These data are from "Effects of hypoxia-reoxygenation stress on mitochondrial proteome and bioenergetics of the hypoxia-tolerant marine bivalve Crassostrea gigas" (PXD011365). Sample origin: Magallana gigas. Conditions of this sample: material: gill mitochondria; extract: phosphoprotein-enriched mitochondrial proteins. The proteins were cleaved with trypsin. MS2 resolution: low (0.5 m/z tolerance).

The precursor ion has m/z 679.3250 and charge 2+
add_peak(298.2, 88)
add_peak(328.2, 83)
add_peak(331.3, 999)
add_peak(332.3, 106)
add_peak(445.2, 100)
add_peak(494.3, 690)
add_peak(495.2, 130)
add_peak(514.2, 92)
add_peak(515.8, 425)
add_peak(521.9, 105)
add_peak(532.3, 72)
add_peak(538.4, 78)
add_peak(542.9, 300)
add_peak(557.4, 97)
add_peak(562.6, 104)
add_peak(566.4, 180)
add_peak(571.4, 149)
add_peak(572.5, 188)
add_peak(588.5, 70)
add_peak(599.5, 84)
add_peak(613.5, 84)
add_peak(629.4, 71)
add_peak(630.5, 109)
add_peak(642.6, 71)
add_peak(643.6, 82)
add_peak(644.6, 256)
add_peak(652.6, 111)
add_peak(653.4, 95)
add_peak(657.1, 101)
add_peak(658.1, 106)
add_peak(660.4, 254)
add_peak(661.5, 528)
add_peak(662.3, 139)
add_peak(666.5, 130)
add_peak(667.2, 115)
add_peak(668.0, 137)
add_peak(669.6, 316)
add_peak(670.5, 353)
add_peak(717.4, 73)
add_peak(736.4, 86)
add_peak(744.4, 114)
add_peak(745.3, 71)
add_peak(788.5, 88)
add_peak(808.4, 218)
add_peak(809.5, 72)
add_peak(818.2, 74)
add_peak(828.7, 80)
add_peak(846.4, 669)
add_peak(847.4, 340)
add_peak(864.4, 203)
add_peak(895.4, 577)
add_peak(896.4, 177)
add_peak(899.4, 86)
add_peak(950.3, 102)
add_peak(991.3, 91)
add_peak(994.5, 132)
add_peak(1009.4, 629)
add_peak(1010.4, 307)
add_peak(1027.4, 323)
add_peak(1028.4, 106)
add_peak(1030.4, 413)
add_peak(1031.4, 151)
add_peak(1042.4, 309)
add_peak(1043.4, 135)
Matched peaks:
331.3,y3
494.3,y4
808.4,y6
895.4,y7
1042.4,y8
521.9,y8^2+
571.4,y9^2+
864.4,b7
1027.4,b8
298.2,b3-H2O
445.2,b4-H2O
532.3,b5-H2O
846.4,b7-H2O
670.5,prec-H2O^2+
495.2,y4 M+1
809.5,y6 M+1
847.4,b7-H2O M+1
896.4,y7 M+1
1028.4,b8 M+1
1043.4,y8 M+1
Possible peptides: {"ESVFSQWYPSK": "99%"}
Chemical formula: C64H88N14O19
Monoisotopic mass: 1356.6350 Da
Error: +0.3 ppm
Explained intensity: 45%
Bonds covered: 6 of 10
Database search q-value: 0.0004
Residues the ladder does not order: E1-S2, Q6-W7, P9-K11